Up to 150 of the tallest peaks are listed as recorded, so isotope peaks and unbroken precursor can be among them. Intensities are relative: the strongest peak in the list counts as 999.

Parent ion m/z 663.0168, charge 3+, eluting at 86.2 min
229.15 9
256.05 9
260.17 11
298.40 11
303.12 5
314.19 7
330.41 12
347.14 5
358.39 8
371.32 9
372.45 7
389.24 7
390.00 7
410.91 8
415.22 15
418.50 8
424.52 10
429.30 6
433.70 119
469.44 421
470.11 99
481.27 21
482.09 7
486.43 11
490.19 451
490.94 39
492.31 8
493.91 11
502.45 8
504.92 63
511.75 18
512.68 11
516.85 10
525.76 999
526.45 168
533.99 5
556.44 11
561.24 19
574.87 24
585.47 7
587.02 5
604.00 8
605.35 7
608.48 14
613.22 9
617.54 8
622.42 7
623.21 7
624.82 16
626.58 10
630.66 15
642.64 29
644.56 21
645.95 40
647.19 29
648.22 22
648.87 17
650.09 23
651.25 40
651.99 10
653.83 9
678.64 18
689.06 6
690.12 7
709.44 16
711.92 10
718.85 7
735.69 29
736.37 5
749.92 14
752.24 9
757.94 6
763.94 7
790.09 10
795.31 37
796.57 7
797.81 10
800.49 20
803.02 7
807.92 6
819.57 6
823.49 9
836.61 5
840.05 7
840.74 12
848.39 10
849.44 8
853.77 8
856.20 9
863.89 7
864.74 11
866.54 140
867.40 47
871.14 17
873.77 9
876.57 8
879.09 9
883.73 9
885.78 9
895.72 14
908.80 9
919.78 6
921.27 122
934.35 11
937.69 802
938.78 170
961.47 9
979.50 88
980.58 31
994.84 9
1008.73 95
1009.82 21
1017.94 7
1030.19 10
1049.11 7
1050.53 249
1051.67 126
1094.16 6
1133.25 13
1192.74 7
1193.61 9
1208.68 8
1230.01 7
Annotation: 735.69 (b13^2+); 921.27 (b16^2+); 469.44 (y8^2+ or b8^2+); 525.76 (b9^2+ or y9^2+); 937.69 (y16^2+ or y8); 1050.53 (b9 or y9)
Best candidate: LEHIEEVSLFGKSELEK (0.35)

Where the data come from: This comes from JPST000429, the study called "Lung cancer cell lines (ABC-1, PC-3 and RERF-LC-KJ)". Sample from Homo sapiens. Conditions of this sample: strain: PC-3; material: cells; health: lung adenocarcinoma. Protein digestion was performed with trypsin. Instrument and fragmentation method: LTQ Orbitrap, CID. MS2 resolution: low (0.5 m/z tolerance).